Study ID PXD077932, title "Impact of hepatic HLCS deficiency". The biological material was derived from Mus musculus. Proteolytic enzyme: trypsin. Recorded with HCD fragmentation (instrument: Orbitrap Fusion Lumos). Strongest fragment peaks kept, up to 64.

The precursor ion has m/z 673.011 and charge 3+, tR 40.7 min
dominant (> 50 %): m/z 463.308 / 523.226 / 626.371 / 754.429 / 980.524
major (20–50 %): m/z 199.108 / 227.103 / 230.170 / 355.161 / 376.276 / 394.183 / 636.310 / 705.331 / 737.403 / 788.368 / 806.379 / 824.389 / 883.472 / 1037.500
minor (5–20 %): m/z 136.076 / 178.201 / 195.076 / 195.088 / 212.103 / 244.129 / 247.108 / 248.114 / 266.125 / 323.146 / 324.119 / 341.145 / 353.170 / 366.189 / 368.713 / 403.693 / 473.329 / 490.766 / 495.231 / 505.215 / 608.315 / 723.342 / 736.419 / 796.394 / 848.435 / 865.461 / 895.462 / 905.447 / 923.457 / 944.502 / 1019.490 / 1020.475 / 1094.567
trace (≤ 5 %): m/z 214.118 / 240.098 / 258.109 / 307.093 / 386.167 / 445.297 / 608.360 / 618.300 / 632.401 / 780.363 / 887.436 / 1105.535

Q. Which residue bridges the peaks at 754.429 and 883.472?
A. Spacing 129.043 -> glutamate (E), residue mass 129.043.

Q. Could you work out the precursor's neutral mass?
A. The m/z less the proton mass (1.00728), all multiplied by 3, is 2016.011 Da.

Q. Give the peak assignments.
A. y1 376.276, y2 463.308, y3 626.371, y4 754.429, y5 883.472, y6 980.524, y6^2 490.766, y7 1094.567, b2 195.088, b3 266.125, b4 323.146, b5 394.183, b6 523.226, b7 636.310, b8 723.342, b9 824.389, b10 923.457, b11 1037.500, y2-H2O 445.297, y3-H2O 608.360, y4-H2O 736.419, y4-NH3 737.403, y4-H2O^2 368.713, y5-H2O 865.461, b3-H2O 248.114, b6-H2O 505.215, b7-H2O 618.300, b8-H2O 705.331, b8-H2O^2 353.170, b9-H2O 806.379, b9-H2O^2 403.693, b10-H2O 905.447, b11-H2O 1019.490, b11-NH3 1020.475, a5 366.189, a6 495.231, a7 608.315, a9 796.394, a10 895.462, internal PE-CO 199.108, internal NP 212.103, internal VN 214.118, internal PE 227.103, internal EQ-H2O 240.098, internal EQ 258.109, internal NPE 341.145, internal PEQ 355.161, Imm-Y 136.076, intact tag 230.170

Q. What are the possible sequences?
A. HGAGAEISTVNPEQYSK[TMT6plex] 99%